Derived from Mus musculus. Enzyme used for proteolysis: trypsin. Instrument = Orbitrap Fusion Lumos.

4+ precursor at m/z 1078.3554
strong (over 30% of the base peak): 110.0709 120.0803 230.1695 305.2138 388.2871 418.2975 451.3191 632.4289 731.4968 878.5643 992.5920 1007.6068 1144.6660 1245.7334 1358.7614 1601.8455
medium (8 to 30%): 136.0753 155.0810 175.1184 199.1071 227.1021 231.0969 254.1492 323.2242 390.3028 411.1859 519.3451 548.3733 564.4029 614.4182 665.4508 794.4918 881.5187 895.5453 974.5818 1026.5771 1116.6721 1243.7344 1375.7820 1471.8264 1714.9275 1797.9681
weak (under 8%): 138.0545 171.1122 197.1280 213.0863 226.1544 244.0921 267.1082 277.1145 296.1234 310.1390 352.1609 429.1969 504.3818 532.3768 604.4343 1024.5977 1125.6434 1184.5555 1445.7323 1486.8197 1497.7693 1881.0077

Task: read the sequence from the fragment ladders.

The 4+ precursor at m/z 1078.3554 corresponds to a neutral mass of 4309.392 Da.

With water plus a proton (19.018) as the starting point, the y ladder from the C-terminus reads:
y1 451.3191: +432.3013 = K(+304.21)
y2 564.4029: +113.0838 = L/I
y3 665.4508: +101.0479 = T
y4 794.4918: +129.0410 = E
y5 895.5453: +101.0535 = T
y6 992.5920: +97.0467 = P
y ion 1245.7334: +253.1414 = a gap that fits P + R (order open)
y ion 1471.8264: +226.0930 = a gap that fits E + P (order open)
Last y ion to MH+: 2838.57 = an unassigned stretch

The b ladder begins at 1.007 (a proton) and is read from the N-terminus:
b1 418.2975: +417.2902 = L/I with the terminal +304.21
b2 519.3451: +101.0476 = T
b3 632.4289: +113.0838 = L/I
b4 731.4968: +99.0679 = V
b5 878.5643: +147.0675 = F
b6 1007.6068: +129.0425 = E
b7 1144.6660: +137.0592 = H
b8 1243.7344: +99.0684 = V
b9 1358.7614: +115.0270 = D
b10 1486.8197: +128.0583 = Q
b11 1601.8455: +115.0258 = D
b12 1714.9275: +113.0820 = L/I

Between the cleavages of b 1714.9275 and y 1471.8264, by the precursor mass: 1124.65 = an unassigned stretch

The steps fix [TMTpro]-LTLVFEHVDQDL[1124.65 Da][226.0930 Da][253.1414 Da]PTETLK[TMTpro], where a mass stands for residues that they leave open. Each L may be isoleucine.

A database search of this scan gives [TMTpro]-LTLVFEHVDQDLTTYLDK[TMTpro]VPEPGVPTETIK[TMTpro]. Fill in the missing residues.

1124.65 Da is TTYLDK[TMTpro]V, whose residues add up to 1124.640.
226.0930 Da is PE, whose residues add up to 226.095.
253.1414 Da is PGV, whose residues add up to 253.143.
Its calculated mass is 4309.392 Da, and the precursor gives 4309.392.

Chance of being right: 99%
Matched peaks: imm. H 110.0709; imm. F 120.0803; imm. Y 136.0753; int. PG 155.0810; int. PT-CO 171.1122; int. VP 197.1280; int. PT 199.1071; int. TE-H2O 213.0863; int. PE 227.1021; int. TE 231.0969; int. DQ 244.0921; int. PGV 254.1492; int. EH 267.1082; tag ion 305.2138; int. HVD 352.1609; a1 390.3028; b1 418.2975; int. PTET 429.1969; y1 451.3191; int. K[TMTpro]V-CO 504.3818; b2 519.3451; int. K[TMTpro]V 532.3768; y2 564.4029; a3 604.4343; b3-H2O 614.4182; b3 632.4289; y3 665.4508; b4 731.4968; y4 794.4918; b5 878.5643; y5 895.5453; y6-H2O 974.5818; y6 992.5920; b6 1007.6068; a7 1116.6721; b7 1144.6660; b8 1243.7344; y9 1245.7334; b9 1358.7614; y11 1471.8264; b10 1486.8197; b11 1601.8455; b12 1714.9275; b13-H2O 1797.9681